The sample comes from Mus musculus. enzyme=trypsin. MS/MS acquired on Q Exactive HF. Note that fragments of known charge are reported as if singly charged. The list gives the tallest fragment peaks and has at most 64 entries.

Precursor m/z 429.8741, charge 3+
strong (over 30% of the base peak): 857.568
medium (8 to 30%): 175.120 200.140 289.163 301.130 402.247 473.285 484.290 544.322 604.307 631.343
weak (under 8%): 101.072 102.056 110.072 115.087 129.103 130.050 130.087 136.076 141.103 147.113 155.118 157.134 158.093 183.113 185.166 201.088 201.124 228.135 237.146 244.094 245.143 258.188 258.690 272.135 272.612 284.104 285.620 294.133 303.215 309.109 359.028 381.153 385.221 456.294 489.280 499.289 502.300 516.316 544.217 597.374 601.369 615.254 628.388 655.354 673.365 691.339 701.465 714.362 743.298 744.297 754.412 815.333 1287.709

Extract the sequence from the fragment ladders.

Converting the precursor at m/z 429.8741 (3+) to neutral mass gives 1286.600 Da.

Here is the y series, read from the C-terminus and starting from water plus a proton (19.018):
y1 175.120: +156.102 = R
y2 289.163: +114.043 = N
y3 402.247: +113.084 = L/I
y4 473.285: +71.038 = A
y5 544.322: +71.037 = A
y6 673.365: +129.043 = E
Final y -> MH+: 614.24 = a gap, left open

b ions read from the N-terminal end; the starting point is a proton (1.007):
b2 301.130: +300.123 = a mass that would fit H + Y, or N + W
b4 544.217: +243.087 = a mass that would fit D + Q, or E + N, or G + W
b5 615.254: +71.037 = A
b6 744.297: +129.043 = E
b7 815.333: +71.036 = A

The steps fix <gap 300.123><gap 243.087>AEAALNR, where a mass stands for residues that they leave open. I and L are not distinguished.

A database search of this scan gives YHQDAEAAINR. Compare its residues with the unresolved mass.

300.123 Da is YH, whose residues add up to 300.122.
243.087 Da is QD, whose residues add up to 243.086.
The whole peptide comes to 1286.600 Da, against 1286.600 measured.

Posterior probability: 0.99
Annotation:
473.285 y4
402.247 y3
544.322 y5
175.120 y1
301.130 b2
289.163 y2
615.254 b5
544.217 b4
744.297 b6
102.056 immonium E
272.135 y2-NH3
110.072 immonium H
815.333 b7
272.612 b4(2+)
673.365 y6
101.072 immonium Q
136.076 immonium Y
655.354 y6-H2O
381.153 internal HQD
385.221 y3-NH3
237.146 y4(2+)
158.093 y1-NH3